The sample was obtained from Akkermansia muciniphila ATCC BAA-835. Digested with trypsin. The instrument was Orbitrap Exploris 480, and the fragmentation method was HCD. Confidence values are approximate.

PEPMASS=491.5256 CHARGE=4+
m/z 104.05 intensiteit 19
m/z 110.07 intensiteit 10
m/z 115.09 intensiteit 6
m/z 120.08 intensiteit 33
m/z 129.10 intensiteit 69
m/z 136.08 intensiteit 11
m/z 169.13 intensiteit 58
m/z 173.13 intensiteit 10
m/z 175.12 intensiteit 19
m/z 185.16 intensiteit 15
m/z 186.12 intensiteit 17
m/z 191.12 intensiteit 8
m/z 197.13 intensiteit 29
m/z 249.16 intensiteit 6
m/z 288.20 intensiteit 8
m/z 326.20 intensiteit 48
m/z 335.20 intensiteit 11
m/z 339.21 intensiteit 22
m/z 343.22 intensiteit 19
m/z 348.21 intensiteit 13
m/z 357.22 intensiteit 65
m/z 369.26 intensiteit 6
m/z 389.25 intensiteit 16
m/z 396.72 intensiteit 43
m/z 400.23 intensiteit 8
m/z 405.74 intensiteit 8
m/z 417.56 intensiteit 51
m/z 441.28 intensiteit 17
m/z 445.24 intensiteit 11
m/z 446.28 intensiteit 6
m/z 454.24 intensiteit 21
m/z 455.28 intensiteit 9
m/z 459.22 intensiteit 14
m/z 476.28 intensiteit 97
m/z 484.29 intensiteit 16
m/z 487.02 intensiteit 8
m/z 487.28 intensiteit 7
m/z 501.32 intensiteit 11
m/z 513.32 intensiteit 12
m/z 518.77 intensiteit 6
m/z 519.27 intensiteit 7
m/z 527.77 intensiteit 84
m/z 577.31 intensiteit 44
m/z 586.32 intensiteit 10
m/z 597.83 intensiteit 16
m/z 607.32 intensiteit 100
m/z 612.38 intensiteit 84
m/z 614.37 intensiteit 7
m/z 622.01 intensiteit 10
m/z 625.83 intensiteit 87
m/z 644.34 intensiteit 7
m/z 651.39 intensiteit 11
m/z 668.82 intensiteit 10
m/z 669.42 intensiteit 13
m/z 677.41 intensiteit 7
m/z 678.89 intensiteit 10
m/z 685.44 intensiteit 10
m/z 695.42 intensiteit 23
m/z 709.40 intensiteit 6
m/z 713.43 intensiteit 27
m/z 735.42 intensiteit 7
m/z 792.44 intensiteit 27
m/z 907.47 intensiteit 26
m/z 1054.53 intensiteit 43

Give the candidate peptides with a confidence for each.
VIRDKTPVFDGKMSTLR [0.99]

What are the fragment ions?
175.12 [y1] | 288.20 [y2] | 389.25 [y3] | 476.28 [y4] | 607.32 [y5] | 735.42 [y6] | 792.44 [y7] | 396.72 [y7^2+] | 907.47 [y8] | 454.24 [y8^2+] | 1054.53 [y9] | 527.77 [y9^2+] | 577.31 [y10^2+] | 625.83 [y11^2+] | 417.56 [y11^3+] | 622.01 [y16^3+] | 369.26 [b3] | 484.29 [b4] | 612.38 [b5] | 713.43 [b6] | 357.22 [b6^2+] | 405.74 [b7^2+] | 455.28 [b8^2+] | 586.32 [b10^2+] | 678.89 [b12^2+] | 186.12 [y3-18^2+] | 445.24 [y8-18^2+] | 518.77 [y9-18^2+] | 695.42 [b6-18] | 348.21 [b6-18^2+] | 446.28 [b8-18^2+] | 185.16 [a2] | 487.02 [prec-18^4+] | 169.13 [internal PV-28] | 197.13 [internal PV] | 400.23 [internal RDK] | 459.22 [internal PVFD] | 513.32 [internal IRDK] | 644.34 [internal PVFDGK] | 104.05 [imm(M)] | 120.08 [imm(F)] | 487.28 [prec-18^4+ isotope] | 519.27 [y9-18^2+ isotope]

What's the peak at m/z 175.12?
m/z 175.12, ion y1, the last residue (R), charge 1+.

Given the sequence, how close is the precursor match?
The error is +0.6 ppm relative to the theoretical m/z of 491.5253.

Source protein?
Translation initiation factor IF-2 (infB, B2UQQ3), residues 624 to 640.

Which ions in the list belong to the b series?
b3, b4, b5, b6, b7, b8, b10 and b12.